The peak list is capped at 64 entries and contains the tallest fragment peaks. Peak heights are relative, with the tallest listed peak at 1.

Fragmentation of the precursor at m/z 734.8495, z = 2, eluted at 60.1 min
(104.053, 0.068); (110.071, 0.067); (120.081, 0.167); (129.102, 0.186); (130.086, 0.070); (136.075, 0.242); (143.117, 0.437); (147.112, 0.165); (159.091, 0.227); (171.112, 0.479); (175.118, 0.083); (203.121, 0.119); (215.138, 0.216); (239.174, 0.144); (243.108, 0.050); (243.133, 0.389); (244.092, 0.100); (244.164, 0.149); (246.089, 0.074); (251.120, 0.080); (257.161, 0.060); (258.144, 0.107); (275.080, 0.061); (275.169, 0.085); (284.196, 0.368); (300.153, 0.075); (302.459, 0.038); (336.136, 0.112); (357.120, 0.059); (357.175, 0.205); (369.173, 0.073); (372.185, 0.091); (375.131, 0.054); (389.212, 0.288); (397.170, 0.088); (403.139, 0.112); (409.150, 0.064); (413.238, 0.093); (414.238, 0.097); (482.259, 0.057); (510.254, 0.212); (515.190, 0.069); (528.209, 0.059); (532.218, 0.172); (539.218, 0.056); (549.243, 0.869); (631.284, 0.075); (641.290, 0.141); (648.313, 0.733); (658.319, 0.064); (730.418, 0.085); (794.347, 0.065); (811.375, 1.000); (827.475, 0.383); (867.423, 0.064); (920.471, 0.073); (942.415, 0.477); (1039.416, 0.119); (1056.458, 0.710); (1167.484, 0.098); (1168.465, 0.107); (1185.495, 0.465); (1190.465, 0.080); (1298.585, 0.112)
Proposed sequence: GLLENMYVC(cam)NQK
Estimated probability: 0.99
PTMs: carbamidomethylation on C9
Chemical formula: C62H101N17O20S2
Error: -0.4 ppm
Matched intensity: 79%
Cleavages seen: 10 of 11
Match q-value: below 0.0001
Protein's organism: Nasonia vitripennis
Neutral mass: 1467.684 Da
Order not fixed by the main ion series: G1-L2
Matched peaks: y1 147.11, y2 275.17, y3 389.21, y4 549.24, y5 648.31, y6 811.38, y7 942.42, y8 1056.46, y9 1185.50, y10 1298.59, b2 171.11, b3 284.20, b4 413.24, b6 658.32, y1-18 129.10, y1-17 130.09, y2-18 257.16, y2-17 258.14, y3-17 372.19, y4-17 532.22, y5-17 631.28, y6-17 794.35, y9-18 1167.48, y9-17 1168.47, b5-17 510.25, b6-17 641.29, a2 143.12, int LE-28 215.14, int NQ 243.11, int LE 243.13, int EN 244.09, int NM 246.09, int C(cam)N 275.08, int ENM-18 357.12, int LEN 357.18, int ENM 375.13, int C(cam)NQ 403.14, int NMY 409.15, imm M 104.05, imm Y 136.08

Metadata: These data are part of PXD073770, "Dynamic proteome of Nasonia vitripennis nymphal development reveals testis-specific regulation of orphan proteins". Species of origin: Nasonia vitripennis. Proteomic profiling of heads, legs and testes of Nasonia vitripennis males across four successive pupal stages (white, red-eyed white, bicolor, black nymph), with a focus on testis differentiation. Each tissue and stage was sampled as three independent pools of 64 wasps. Protein cleavage by trypsin. The instrument used was Q Exactive HF.